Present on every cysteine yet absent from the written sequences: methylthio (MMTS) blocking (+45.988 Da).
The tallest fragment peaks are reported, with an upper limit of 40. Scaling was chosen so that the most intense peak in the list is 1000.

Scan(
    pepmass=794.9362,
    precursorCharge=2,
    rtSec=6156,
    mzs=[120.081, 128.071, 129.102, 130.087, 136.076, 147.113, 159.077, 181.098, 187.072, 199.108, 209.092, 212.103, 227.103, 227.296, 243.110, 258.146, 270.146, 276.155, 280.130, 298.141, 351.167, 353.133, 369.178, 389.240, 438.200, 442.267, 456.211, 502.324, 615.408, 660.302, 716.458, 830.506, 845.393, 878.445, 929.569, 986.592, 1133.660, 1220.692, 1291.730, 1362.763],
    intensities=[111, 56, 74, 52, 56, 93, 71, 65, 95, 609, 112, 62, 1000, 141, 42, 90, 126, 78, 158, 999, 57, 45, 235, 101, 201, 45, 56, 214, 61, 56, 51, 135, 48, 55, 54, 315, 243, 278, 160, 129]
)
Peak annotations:
  147.113 y1 +K
  276.155 y2 +E
  389.240 y3 +L
  502.324 y4 +L
  615.408 y5 +I
  716.458 y6 +T
  830.506 y7 +N
  929.569 y8 +V
  986.592 y9 +G
  1133.660 y10 +F
  1220.692 y11 +S
  1291.730 y12 +A
  1362.763 y13 +A
  227.103 b2 +(+26)-EA
  298.141 b3 +A
  369.178 b4 +A
  456.211 b5 +S
  660.302 b7 +FG
  129.102 y1-18
  130.087 y1-17
  258.146 y2-18
  209.092 b2-18
  280.130 b3-18
  351.167 b4-18
  438.200 b5-18
  128.071 a1
  199.108 a2
  270.146 a3
  159.077 int. AS
  442.267 int. NTIL
  120.081 imm. F
Interpretation: (+26)-EAAASFGVNTILLEK - strong
Modifications: an acetaldehyde adduct on the N-terminus
Theoretical neutral mass: 1587.8508 Da
Error: +4.4 ppm
Explained intensity: 91%
Bonds covered: 13 of 14
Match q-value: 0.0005
Neutral mass: 1587.858 Da
Order not shown by the fragments: E1-A2

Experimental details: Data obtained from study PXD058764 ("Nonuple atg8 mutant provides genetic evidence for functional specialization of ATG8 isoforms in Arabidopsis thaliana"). The sample derives from Arabidopsis thaliana. Digestion was done with trypsin. Fragment spectra were generated by HCD and measured on Orbitrap Exploris 480.